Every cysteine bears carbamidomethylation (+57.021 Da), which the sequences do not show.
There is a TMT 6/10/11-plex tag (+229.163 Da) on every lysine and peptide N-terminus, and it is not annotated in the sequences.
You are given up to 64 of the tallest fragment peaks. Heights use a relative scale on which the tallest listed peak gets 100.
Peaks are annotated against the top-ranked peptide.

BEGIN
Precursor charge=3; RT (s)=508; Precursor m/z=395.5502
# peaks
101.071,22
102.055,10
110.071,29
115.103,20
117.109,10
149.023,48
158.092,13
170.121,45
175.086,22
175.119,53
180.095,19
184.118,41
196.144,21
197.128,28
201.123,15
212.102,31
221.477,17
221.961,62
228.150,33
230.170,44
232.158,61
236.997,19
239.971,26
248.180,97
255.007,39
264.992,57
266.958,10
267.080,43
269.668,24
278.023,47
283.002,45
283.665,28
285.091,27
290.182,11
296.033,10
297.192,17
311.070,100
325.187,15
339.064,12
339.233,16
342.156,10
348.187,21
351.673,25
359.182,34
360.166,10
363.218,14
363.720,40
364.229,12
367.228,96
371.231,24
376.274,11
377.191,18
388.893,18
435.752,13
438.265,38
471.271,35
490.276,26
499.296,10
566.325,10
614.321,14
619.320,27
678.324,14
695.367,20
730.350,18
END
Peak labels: 101.071 Imm-Q, 102.055 Imm-E, 110.071 Imm-H, 158.092 y1-17, 175.119 y1, 184.118 b1^2, 230.170 cleaved tag, 283.665 b3^2, 339.233 a1, 348.187 b4^2, 359.182 y2-18, 360.166 y2-17, 367.228 b1, 377.191 y2, 438.265 b2, 490.276 y3, 566.325 b3, 619.320 y4, 695.367 b4, 730.350 y5-17
First choice: HAQELW(ox)R
Match confidence: probable, 90%
PTMs: oxidation on W6
Elemental formula: C50[13C]4H82N15[15N]O14
Calculated mass: 1183.6301 Da
Precursor mass error: -1.1 ppm
Matched intensity: 31%
Backbone bonds with an ion: 6 of 6
Protein's organism: Oceanidesulfovibrio marinus
Order not fixed by the main ion series: none

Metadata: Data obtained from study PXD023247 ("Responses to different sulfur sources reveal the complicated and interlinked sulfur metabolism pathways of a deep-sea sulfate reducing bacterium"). Origin (species): Oceanidesulfovibrio marinus. Sample details: run type: fraction series; strain: CS1; material: cells. Proteins were subjected to digestion with trypsin. MS/MS on Q Exactive Plus, fragmentation by HCD.